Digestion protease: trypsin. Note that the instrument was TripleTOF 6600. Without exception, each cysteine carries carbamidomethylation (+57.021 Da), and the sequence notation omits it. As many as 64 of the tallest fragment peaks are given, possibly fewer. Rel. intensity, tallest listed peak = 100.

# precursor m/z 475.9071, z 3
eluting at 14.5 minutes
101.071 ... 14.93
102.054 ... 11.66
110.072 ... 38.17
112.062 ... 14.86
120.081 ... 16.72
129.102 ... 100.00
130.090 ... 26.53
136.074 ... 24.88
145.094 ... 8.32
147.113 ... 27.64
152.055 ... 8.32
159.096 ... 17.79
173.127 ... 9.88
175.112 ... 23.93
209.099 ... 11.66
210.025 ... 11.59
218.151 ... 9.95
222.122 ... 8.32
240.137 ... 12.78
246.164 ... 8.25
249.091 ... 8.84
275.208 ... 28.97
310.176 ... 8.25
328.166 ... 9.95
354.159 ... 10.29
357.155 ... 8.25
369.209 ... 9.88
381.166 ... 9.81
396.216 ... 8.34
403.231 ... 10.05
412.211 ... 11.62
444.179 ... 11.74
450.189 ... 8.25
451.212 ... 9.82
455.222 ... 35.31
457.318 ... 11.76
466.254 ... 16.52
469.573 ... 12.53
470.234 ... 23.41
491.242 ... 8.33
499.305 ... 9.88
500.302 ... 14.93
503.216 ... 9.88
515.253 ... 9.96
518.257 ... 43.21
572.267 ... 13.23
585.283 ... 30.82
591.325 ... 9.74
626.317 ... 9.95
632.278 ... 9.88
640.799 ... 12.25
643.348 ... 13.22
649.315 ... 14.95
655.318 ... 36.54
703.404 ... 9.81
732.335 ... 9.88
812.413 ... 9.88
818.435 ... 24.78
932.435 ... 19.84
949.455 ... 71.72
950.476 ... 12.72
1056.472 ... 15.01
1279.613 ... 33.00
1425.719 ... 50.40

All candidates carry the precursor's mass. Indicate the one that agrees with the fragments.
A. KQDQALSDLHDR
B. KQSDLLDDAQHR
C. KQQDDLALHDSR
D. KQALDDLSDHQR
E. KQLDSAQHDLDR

E

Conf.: secure, 99%
Ion assignments: y3 = 403.231, y4 = 518.257, y5 = 655.318, y5²⁺ = 328.166, y9 = 1056.472, y10²⁺ = 585.283, y11²⁺ = 649.315, b6 = 643.348, y11-H2O = 1279.613, y11-NH3²⁺ = 640.799, b2-NH3 = 240.137, b2-H2O²⁺ = 120.081, b6-NH3 = 626.317, precursor-NH3³⁺ = 470.234, precursor = 1425.719, Imm-Q = 101.071, Imm-H = 110.072